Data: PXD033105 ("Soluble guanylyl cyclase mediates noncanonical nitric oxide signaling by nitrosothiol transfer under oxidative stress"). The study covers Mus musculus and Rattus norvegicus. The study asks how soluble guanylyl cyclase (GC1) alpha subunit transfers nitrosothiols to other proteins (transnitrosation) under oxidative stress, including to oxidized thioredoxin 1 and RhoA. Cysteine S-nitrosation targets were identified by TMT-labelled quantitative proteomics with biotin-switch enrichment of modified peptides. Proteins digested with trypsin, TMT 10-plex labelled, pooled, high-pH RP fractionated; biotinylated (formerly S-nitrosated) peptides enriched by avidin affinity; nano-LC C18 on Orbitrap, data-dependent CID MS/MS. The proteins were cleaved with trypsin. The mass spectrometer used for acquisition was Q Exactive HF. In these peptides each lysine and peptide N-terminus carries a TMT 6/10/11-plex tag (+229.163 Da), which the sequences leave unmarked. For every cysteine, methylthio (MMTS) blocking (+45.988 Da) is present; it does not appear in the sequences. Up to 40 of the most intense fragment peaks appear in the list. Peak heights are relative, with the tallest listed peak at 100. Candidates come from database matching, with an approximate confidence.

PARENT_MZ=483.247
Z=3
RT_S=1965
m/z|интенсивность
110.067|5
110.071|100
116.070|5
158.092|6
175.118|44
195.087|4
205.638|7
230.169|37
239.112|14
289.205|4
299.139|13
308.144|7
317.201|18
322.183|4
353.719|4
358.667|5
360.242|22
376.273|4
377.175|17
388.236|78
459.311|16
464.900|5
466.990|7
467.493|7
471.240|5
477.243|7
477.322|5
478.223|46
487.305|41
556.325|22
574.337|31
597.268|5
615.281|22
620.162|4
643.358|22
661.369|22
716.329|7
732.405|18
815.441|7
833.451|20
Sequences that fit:
1. SAVSSATHTSDR [99%]
Formula: C55[13C]4H99N18[15N]O23
Theoretical neutral mass: 1446.7266 Da
Matched intensity: 91%
Cleavages seen: 10 of 11
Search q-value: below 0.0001
Observed mass: 1446.719 Da
Residues the ladder does not order: S10-D11
Identified fragments:
110.071	imm H
158.092	y1-NH3+
175.118	y1+
230.169	whole tag
239.112	int(TH)
289.205	a1+
299.139	y5-H2O++
308.144	y5++
317.201	b1+
358.667	y6++
360.242	a2+
377.175	y3+
388.236	b2+
459.311	a3+
477.243	parent-H2O+++
478.223	y4+
487.305	b3+
556.325	b4-H2O+
574.337	b4+
597.268	y5-H2O+
615.281	y5+
643.358	b5-H2O+
661.369	b5+
716.329	y6+
732.405	b6+
815.441	b7-H2O+
833.451	b7+